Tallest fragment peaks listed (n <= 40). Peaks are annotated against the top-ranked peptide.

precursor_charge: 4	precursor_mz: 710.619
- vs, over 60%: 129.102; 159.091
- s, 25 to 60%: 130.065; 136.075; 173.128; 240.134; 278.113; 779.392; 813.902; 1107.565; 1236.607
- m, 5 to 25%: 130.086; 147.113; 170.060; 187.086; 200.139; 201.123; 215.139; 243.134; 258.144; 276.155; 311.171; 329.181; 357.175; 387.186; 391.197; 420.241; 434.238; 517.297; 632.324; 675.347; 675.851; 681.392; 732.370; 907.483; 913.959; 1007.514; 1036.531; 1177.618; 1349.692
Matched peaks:
147.113 → y_1 +K
276.155 → y_2 +E
517.297 → y_4 +LQ
632.324 → y_5 +D
779.392 → y_6 +F
907.483 → y_7 +K
1036.531 → y_8 +E
1107.565 → y_9 +A
1236.607 → y_10 +E
1349.692 → y_11 +L
675.347 → y_11(2+)
732.370 → y_12(2+) +N
813.902 → y_13(2+) +Y
913.959 → y_15(2+) +SI
258.144 → b_2 +EK
329.181 → b_3 +A
129.102 → y_1-H2O
130.086 → y_1-NH3
387.186 → y_3-NH3
240.134 → b_2-H2O
311.171 → b_3-H2O
681.392 → b_6-H2O
434.238 → b_7-H2O(2+)
173.128 → SI-CO internal
200.139 → KA internal
201.123 → SI internal
215.139 → EL-CO internal
243.134 → EL internal
278.113 → YN internal
357.175 → NLE internal
391.197 → IYN internal
136.075 → Imm-Y
159.091 → Imm-W
675.851 → y_11(2+) 13C
Leading candidate: EKAKELWQSIYNLEAEKFDLQEK (very strong, 99%)
Elemental formula: C129H199N31O41
Intensity explained: 89%
Protein match: Troponin T, cardiac muscle (TNNT2, P45379)
Location: 241-263
Precursor neutral mass: 2838.447 Da

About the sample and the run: Sample species: Homo sapiens. The sample: clinical group: histologically normal; time: fetal; material: heart; extract: basic reversed-phase peptide fractionation; method: basic reversed-phase fractionation, LTQ Orbitrap Elite; fraction: 12. Digestion of the proteins employed trypsin. Fragmentation: HCD.